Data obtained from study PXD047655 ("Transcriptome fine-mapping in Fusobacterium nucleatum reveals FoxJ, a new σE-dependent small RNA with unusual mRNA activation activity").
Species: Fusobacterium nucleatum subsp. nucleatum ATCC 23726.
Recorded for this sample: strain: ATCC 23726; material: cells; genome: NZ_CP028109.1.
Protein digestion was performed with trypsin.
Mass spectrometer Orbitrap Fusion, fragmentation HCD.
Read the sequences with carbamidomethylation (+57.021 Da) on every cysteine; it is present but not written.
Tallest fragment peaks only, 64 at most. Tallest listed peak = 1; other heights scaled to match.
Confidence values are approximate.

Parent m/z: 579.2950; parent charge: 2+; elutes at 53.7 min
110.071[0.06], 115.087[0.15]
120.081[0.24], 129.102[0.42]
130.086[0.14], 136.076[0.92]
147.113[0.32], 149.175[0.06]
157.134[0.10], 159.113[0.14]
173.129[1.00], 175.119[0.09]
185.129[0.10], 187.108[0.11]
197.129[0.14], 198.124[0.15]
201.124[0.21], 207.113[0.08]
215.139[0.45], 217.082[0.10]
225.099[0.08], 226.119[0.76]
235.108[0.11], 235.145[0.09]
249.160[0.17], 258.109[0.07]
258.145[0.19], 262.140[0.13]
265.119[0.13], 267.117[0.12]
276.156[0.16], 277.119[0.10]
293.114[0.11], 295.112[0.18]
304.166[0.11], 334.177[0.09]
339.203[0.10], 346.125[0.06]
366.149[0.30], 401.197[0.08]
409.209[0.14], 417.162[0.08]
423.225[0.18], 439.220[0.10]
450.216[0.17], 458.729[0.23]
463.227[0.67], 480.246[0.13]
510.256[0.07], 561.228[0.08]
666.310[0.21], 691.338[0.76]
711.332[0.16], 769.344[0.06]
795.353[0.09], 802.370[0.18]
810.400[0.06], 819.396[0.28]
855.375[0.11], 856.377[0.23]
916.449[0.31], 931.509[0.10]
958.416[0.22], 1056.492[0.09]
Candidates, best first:
1. IAYVGTDYQK (prob. 90%)
Precursor error: -0.9 ppm
Matched intensity: 19%
Source protein: Catabolite control protein A (ccpA, D5RBC5)
Species: Fusobacterium nucleatum
Observed mass: 1156.575 Da
Stretches of unproven order: I1-A2, G5-Q9
Matched peaks: y1-H2O (129.102), y1-NH3 (130.086), immonium Y (136.076), y1 (147.113), a2 (157.134), b2 (185.129), y2-NH3 (258.145), y6 (711.332), y7 (810.400)
Probable second peptide in the scan: TVYEGEAFDK/2 at m/z 579.77, with b2 (201.124), y2 (262.140), y3 (409.209), y4 (480.246), y6 (666.310), y7 (795.353), y8 (958.416)